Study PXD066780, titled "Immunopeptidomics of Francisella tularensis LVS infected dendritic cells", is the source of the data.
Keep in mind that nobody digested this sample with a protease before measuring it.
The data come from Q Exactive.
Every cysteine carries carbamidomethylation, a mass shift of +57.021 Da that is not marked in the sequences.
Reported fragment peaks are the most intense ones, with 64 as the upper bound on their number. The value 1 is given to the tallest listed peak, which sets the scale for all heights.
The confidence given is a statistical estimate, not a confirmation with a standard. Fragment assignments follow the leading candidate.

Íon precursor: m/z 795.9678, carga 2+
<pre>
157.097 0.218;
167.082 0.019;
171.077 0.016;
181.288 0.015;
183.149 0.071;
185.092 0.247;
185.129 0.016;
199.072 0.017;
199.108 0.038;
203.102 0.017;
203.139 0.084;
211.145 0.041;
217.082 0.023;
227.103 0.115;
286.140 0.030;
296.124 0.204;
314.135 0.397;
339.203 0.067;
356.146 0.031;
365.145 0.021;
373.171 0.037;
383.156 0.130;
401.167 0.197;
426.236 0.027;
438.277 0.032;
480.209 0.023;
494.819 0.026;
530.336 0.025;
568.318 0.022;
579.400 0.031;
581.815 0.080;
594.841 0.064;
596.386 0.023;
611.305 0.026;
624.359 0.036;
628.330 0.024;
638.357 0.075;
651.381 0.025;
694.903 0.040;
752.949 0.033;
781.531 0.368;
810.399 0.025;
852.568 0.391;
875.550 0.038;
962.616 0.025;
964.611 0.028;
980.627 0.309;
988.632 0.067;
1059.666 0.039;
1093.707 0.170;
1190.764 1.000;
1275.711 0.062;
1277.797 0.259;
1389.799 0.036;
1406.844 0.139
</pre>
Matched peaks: y2 = 203.139, y7 = 781.531, y8 = 852.568, y9 = 980.627, y10 = 1093.707, y11 = 1190.764, y12 = 1277.797, y13 = 1406.844, b2 = 185.092, b3 = 314.135, b4 = 401.167, b6 = 611.305, b8 = 810.399, b11^2 = 581.815, b12 = 1275.711, b12^2 = 638.357, b13^2 = 694.903, y2-H2O = 185.129, b2-H2O = 167.082, b3-H2O = 296.124, b4-H2O = 383.156, b5-H2O = 480.209, a2 = 157.097, a3 = 286.140, a4 = 373.171, internal PL-CO = 183.149, internal ES-H2O = 199.072, internal PE-CO = 199.108, internal PL = 211.145, internal ES = 217.082, internal PE = 227.103, internal PLQ = 339.203, internal SPLQ = 426.236, internal PRVLI = 579.400
Proposed peptide: SPESPLQAPRVLIAL - 99%
Modified residues: none
Intensity explained: 89%
Taxon: Mus musculus
Stretches of unproven order: S1-P2, P9-V11, A14-L15